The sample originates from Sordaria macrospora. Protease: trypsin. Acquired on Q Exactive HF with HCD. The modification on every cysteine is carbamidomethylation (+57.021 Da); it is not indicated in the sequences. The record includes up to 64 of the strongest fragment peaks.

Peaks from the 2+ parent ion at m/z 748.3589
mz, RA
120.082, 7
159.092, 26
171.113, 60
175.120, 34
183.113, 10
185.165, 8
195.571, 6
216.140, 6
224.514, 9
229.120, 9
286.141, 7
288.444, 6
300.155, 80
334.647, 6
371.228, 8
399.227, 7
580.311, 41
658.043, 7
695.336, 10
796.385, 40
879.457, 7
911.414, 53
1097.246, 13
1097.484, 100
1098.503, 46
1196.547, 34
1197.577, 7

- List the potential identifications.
  LGEVWDTDLYER [99%]

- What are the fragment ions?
  175.12 [y1]; 580.31 [y4]; 695.34 [y5]; 796.39 [y6]; 911.41 [y7]; 1097.48 [y8]; 1196.55 [y9]; 171.11 [b2]; 300.16 [b3]; 399.23 [b4]; 371.23 [a4]; 229.12 [internal EV]; 286.14 [internal GEV]; 159.09 [imm(W)]

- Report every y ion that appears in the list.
  y1, y4, y5, y6, y7, y8 and y9.

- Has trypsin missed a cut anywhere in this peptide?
  No site was missed.

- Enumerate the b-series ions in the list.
  b2, b3 and b4.

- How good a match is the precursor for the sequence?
  We calculate m/z 748.3568, so the error is +2.8 ppm.